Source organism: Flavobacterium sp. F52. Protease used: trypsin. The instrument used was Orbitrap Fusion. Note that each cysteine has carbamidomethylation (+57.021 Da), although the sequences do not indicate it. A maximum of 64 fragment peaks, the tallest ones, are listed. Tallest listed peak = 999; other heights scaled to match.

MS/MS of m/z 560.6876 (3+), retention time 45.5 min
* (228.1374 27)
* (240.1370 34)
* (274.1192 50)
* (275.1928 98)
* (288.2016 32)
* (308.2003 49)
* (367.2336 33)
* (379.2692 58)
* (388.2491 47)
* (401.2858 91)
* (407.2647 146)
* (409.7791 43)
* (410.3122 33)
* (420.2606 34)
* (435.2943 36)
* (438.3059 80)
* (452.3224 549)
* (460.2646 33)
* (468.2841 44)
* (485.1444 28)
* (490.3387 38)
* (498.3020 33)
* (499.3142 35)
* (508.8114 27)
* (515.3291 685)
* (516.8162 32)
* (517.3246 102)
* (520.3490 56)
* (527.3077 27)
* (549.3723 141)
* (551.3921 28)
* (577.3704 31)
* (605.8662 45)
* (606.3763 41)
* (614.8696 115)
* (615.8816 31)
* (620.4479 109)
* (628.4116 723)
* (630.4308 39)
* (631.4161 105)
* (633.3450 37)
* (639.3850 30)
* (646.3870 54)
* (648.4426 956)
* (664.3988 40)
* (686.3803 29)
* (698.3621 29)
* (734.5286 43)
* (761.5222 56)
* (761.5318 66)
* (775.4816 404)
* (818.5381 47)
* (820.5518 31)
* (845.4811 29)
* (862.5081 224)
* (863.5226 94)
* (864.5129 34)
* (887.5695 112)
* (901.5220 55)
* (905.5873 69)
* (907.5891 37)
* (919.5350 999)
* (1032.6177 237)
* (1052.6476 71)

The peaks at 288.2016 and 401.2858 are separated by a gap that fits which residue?
The observed gap, 113.0842, agrees with the residue mass of leucine or isoleucine (L/I), 113.0841.

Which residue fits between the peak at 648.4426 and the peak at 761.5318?
The spacing comes out at 113.0892. That corresponds to leucine or isoleucine (L/I), residue mass 113.0841.

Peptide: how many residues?
A total of 15 residues.

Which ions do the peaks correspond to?
y2 at 288.2016, y3 at 401.2858, y4 at 515.3291, y5 at 628.4116, y6 at 775.4816, y6 2+ at 388.2491, y7 at 862.5081, y8 at 919.5350, y8 2+ at 460.2646, y9 at 1032.6177, y9 2+ at 516.8162, y11 2+ at 614.8696, b4 at 452.3224, b5 at 549.3723, b5 2+ at 275.1928, b6 at 648.4426, b7 at 761.5318, b8 at 818.5381, b8 2+ at 409.7791, b9 at 905.5873, b10 at 1052.6476, y4-NH3 at 498.3020, y7-NH3 at 845.4811, y8-H2O at 901.5220, y11-H2O 2+ at 605.8662, b4-NH3 at 435.2943, b6-H2O at 630.4308, b6-NH3 at 631.4161, b9-H2O at 887.5695, a6 at 620.4479, int. PVIG at 367.2336, int. PLPV at 407.2647, int. PLPVI at 520.3490, int. PLPVIG at 577.3704

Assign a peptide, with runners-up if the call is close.
KIPLPVIGSFINLLR 99%

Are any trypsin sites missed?
Missed cleavages: 1; C-terminal to K1.

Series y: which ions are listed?
y2, y3, y4, y5, y6, y7, y8, y9 and y11.